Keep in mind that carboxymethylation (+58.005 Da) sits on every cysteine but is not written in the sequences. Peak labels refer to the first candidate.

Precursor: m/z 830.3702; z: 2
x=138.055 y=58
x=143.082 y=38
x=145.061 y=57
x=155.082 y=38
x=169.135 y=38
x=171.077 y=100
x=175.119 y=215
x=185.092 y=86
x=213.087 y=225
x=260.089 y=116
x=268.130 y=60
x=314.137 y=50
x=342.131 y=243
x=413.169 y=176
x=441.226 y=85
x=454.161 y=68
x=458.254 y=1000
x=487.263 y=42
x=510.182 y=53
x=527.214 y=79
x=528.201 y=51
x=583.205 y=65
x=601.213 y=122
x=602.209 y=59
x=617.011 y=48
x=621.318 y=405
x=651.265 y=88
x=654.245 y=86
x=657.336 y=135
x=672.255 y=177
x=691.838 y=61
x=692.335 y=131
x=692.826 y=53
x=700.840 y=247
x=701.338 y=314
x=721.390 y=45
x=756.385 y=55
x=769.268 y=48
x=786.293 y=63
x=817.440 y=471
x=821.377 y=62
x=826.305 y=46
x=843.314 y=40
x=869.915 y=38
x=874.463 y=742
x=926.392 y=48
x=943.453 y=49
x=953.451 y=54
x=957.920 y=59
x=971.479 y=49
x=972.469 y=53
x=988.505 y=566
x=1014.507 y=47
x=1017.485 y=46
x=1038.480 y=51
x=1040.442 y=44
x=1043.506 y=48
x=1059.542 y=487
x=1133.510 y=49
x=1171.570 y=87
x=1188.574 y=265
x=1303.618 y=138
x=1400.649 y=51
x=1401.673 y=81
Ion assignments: 145.06 b2, 155.08 internal-GP, 175.12 y1, 185.09 internal-DP-CO, 213.09 internal-DP, 260.09 b3, 342.13 internal-PDE, 413.17 internal-PDEA, 441.23 y3-NH3, 454.16 b5-H2O, 458.25 y3, 527.21 internal-PDEAN, 583.21 b6-H2O, 601.21 b6, 621.32 y4, 654.25 b7-H2O, 672.26 b7, 691.84 y12-H2O++, 700.84 y12++, 701.34 y12++ iso1, 769.27 b8-NH3, 786.29 b8, 817.44 y6, 821.38 parent-H2O++, 843.31 b9, 874.46 y7, 971.48 y8-NH3, 988.51 y8, 1059.54 y9, 1171.57 y10-NH3, 1188.57 y10, 1303.62 y11
Best candidate: SGDPDEANGPVYPWR
How sure: confident
Modified residues: none
Intensity explained: 79%
Backbone bonds with an ion: 11 of 14
Neutral mass: 1658.726 Da

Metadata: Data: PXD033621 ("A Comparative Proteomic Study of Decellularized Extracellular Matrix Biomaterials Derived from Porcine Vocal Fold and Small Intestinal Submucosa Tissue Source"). Biological source: Sus scrofa. Sample conditions: material: vocal fold; treatment: decellularized. The digesting enzyme was trypsin. Acquired on Orbitrap Fusion.